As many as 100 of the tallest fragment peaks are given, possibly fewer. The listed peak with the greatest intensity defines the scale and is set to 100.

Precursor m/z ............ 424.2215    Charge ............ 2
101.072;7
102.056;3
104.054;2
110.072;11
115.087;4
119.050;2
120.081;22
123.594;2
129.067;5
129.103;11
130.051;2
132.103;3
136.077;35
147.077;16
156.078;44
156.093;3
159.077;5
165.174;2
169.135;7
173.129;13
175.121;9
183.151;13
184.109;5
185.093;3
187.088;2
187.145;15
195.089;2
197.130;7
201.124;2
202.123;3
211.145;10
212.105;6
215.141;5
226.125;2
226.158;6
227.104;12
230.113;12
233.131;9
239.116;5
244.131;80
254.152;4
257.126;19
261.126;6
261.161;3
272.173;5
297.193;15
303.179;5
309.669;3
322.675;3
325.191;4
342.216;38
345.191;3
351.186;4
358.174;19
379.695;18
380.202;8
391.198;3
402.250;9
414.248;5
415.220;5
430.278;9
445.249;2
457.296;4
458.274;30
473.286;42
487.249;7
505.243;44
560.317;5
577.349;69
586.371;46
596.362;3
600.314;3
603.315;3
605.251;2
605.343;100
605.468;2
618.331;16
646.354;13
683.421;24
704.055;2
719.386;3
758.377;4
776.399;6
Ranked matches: {"AGTLFTTH": "highly likely, 85%", "AGTIFTTH": "less likely, 10%"}
Leucine and isoleucine cannot be told apart here.
Elemental formula: C38H58N10O12
Monoisotopic mass: 846.4236 Da
Precursor mass error: +5.8 ppm
Share of listed intensity explained: 25%
Backbone bonds with an ion: 7 of 7
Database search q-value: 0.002
Precursor neutral mass: 846.428 Da
Specificity: one end was not made by the enzyme
Identified fragments (first sequence): a2 (101.07), imm. H (110.07), imm. F (120.08), b2 (129.07), y1 (156.08), a3 (202.12), b3-H2O (212.11), b3 (230.11), y2-H2O (239.12), y2 (257.13), y5 2+ (309.67), b4-H2O (325.19), y6-H2O 2+ (351.19), y3 (358.17), y7-H2O 2+ (379.70), precursor-H2O 2+ (415.22), y4 (505.24), y5-H2O (600.31), y5 (618.33), y7 (776.40)

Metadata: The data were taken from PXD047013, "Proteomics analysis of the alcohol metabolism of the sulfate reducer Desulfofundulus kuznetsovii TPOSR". The sample analysed here came from Desulfofundulus sp. TPOSR. The sample: strain: TPOSR (DSM 110707); genome: GCF_011393055.1; material: cells; treatment: methanol (20 mM) as electron donor; time: mid-exponential phase. The digestion used trypsin. The mass spectrometer used was Orbitrap Exploris 480, with HCD as the fragmentation method.